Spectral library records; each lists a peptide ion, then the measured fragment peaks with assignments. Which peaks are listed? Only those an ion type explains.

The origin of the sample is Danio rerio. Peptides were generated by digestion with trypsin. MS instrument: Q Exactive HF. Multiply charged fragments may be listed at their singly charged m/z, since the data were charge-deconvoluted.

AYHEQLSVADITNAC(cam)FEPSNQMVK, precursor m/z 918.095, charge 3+
803.41: 999 = y7;
1114.52: 467 = b10;
1239.55: 326 = y10;
1079.52: 307 = y9;
932.45: 250 = y8;
742.35: 188 = b6;
910.45: 149 = b8-H2O;
999.49: 131 = b9;
1513.73: 125 = b14;
829.38: 104 = b7;
928.44: 102 = b8;
1310.60: 94 = y11;
1227.61: 93 = b11;
1424.63: 89 = y12;
914.44: 78 = y8-H2O;
911.43: 75 = b8-NH3;
557.76: 69 = b10++;
811.37: 67 = b7-H2O;
629.27: 56 = b5;
402.21: 52 = y7++;
437.15: 49 = internal-C(cam)FE;
287.14: 47 = internal-TNA;
377.22: 41 = y3;
706.35: 39 = y6;
201.12: 39 = internal-LS;
427.19: 39 = internal-PSNQ;
280.11: 37 = internal-C(cam)F-CO;
713.34: 36 = b13-NH3++;
1495.72: 36 = b14-H2O;
664.83: 35 = b12++;
786.38: 35 = y7-NH3;
308.11: 34 = internal-C(cam)F;
216.10: 33 = internal-TN;
657.30: 32 = internal-PSNQMV;
915.43: 31 = y8-NH3;
501.21: 30 = b4;
1096.53: 28 = b10-H2O;
1328.64: 28 = b12;
1525.70: 28 = y13
Confidence: strong
Close rivals: AYHEQLSVADITNAC(cam)FEPANQM(ox)VK [very weak]